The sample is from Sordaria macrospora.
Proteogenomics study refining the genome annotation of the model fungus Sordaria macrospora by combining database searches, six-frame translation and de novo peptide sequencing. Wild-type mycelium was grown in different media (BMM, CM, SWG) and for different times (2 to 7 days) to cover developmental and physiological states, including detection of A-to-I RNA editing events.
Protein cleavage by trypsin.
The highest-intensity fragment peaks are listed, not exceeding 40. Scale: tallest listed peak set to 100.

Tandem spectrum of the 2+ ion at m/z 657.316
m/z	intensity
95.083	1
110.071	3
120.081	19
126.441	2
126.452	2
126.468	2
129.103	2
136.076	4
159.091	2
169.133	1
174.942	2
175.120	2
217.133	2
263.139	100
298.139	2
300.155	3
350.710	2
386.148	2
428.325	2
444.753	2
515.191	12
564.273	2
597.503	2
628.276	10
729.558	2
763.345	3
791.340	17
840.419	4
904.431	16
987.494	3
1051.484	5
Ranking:
1. TM[+15.9949]HELYLFPF, 0.95
Molecular formula: C64H88N12O16S | Theoretical neutral mass: 1312.6162 Da | Matched intensity: 83% | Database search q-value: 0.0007
Fragment assignments: {"110.071": "H immonium", "120.081": "F immonium", "136.076": "Y immonium", "263.139": "y(2)", "386.148": "b(3)", "515.191": "b(4)", "628.276": "b(5)", "763.345": "a(6)", "791.340": "b(6)", "904.431": "b(7)", "987.494": "b(8)-CH4SO", "1051.484": "b(8)"}